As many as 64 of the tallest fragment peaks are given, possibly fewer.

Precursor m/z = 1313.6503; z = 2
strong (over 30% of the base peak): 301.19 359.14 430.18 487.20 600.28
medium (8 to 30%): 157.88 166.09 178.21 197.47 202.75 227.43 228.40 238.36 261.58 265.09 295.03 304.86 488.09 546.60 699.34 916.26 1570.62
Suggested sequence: [Acetyl]-MANAGLVPSDVTQAIAEQSLESAPGK [weak]
Peak identities:
y3	301.19
b3	359.14
b4	430.18
b5	487.20
b6	600.28

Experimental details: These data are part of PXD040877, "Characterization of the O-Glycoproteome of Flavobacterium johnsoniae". Organism of origin: Flavobacterium johnsoniae UW101. The proteins were cleaved with trypsin. What were the spectra measured on? Orbitrap Fusion Lumos.